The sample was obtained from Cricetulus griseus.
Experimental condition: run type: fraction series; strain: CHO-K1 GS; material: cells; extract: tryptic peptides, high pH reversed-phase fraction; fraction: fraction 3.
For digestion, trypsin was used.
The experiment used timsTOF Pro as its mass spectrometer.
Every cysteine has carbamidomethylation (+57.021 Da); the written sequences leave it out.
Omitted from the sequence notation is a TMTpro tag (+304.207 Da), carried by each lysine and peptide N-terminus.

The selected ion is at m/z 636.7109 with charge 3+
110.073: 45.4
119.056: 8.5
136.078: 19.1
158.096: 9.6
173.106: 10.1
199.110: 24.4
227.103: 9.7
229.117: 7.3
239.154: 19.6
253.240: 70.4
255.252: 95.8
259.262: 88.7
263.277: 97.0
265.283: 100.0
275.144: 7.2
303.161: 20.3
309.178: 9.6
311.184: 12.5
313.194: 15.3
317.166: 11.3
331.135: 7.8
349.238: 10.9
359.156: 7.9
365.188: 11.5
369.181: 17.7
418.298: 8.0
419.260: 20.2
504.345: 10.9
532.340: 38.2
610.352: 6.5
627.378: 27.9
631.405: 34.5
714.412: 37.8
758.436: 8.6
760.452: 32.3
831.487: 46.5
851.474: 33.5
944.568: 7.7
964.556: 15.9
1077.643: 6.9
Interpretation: NIVEAIIHSPELIR 0.99
Modifications: only the fixed ones; Chemical formula: C80[13C]7H147N21[15N]2O24; Error: -2.9 ppm; Intensity explained: 34%; Bonds covered: 9 of 13; Cleavage: one end was not made by the enzyme; Order not fixed by the main ion series: P10-R14
Peak assignments: 110.073 is Imm-H; 419.260 is b_1; 504.345 is a_2; 532.340 is b_2; 610.352 is y_5-17; 627.378 is y_5; 631.405 is b_3; 714.412 is y_6; 760.452 is b_4; 831.487 is b_5; 851.474 is y_7; 944.568 is b_6; 964.556 is y_8; 1077.643 is y_9